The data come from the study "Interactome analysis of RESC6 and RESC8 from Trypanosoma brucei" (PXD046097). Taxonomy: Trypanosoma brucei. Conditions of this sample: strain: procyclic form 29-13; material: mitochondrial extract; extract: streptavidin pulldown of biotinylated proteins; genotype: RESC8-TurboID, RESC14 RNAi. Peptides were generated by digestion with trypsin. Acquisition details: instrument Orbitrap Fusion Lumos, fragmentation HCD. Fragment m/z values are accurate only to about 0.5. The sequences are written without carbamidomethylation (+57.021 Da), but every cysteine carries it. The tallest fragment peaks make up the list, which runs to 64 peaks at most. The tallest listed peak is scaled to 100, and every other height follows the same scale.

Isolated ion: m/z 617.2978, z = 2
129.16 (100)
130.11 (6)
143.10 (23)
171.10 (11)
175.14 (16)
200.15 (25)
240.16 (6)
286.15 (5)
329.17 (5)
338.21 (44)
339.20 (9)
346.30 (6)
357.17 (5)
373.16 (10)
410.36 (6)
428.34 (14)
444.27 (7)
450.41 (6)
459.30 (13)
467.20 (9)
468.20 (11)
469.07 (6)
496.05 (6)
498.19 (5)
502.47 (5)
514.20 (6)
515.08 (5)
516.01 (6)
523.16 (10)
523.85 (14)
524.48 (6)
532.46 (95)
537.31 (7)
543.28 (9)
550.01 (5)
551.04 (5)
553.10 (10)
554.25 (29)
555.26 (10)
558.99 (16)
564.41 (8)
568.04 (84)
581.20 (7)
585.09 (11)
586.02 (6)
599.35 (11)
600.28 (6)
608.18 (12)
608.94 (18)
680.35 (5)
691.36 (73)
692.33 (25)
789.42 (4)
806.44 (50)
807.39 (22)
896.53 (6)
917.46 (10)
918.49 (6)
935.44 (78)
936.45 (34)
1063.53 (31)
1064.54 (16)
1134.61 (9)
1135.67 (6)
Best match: VAKEDHSEYR
Confidence in the match: 99%
Could also be: none
Modified residues: none
Formula: C52H80N16O19
Theoretical neutral mass: 1232.5786 Da
Share of listed intensity explained: 69%
Backbone bonds with an ion: 9 of 9
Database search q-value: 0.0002
From protein: Paraflagellar rod component Par4, putative (Tb05.45E22.830, Q57Z01)
Organism: Trypanosoma brucei
Order not shown by the fragments: none
Marked peaks: 175.14 (y1), 338.21 (y2), 467.20 (y3), 554.25 (y4), 691.36 (y5), 346.30 (y5^2), 806.44 (y6), 935.44 (y7), 468.20 (y7^2), 1063.53 (y8), 532.46 (y8^2), 1134.61 (y9), 568.04 (y9^2), 171.10 (b2), 428.34 (b4), 543.28 (b5), 680.35 (b6), 896.53 (b8), 537.31 (y4-17), 789.42 (y6-17), 917.46 (y7-18), 459.30 (y7-18^2), 558.99 (y9-18^2), 410.36 (b4-18), 143.10 (a2), 608.18 (precursor-18^2), 555.26 (y4 isotope), 692.33 (y5 isotope), 807.39 (y6 isotope), 936.45 (y7 isotope), 1064.54 (y8 isotope), 1135.67 (y9 isotope)